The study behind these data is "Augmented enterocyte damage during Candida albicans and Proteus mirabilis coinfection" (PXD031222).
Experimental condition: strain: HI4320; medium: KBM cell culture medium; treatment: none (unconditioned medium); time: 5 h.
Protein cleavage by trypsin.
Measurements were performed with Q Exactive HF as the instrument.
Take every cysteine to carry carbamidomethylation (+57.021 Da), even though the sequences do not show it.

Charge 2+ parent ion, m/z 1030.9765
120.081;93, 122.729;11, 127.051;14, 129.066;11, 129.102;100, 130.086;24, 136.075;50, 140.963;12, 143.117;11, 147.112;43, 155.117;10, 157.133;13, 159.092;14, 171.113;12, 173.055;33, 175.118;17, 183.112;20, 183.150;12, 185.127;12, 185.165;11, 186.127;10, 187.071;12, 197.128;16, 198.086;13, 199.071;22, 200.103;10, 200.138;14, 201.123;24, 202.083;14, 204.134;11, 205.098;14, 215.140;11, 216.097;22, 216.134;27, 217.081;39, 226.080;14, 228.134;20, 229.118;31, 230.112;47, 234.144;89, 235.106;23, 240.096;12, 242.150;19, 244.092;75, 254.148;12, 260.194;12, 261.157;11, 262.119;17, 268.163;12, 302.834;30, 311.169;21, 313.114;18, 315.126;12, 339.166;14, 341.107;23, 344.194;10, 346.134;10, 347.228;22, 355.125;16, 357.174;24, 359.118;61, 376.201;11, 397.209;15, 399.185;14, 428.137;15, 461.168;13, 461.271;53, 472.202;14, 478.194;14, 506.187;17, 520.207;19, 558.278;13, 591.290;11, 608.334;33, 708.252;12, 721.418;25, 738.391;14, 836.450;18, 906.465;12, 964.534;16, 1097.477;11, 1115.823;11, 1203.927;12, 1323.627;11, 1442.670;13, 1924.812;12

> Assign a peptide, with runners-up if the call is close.
#1 IN(deam)GADFSDFEQDLFNLSK: 0.95

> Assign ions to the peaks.
* 120.08 = imm(F)
* 129.10 = y(1)-H2O
* 130.09 = y(1)-NH3
* 147.11 = y(1)
* 201.12 = a(2)
* 216.13 = y(2)-H2O
* 229.12 = b(2)
* 234.14 = y(2)
* 244.09 = internal-N(deam)GA
* 339.17 = b(4)-H2O
* 347.23 = y(3)
* 357.17 = b(4)
* 359.12 = internal-N(deam)GAD
* 461.27 = y(4)
* 472.20 = b(5)
* 608.33 = y(5)
* 721.42 = y(6)
* 836.45 = y(7)
* 1442.67 = y(12)

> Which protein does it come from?
Glutamate synthase [NADPH] large chain (gltB, B4EXM7, Proteus mirabilis), residues 752 to 769.

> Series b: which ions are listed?
b2, b4 and b5.

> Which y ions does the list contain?
y1, y2, y3, y4, y5, y6, y7 and y12.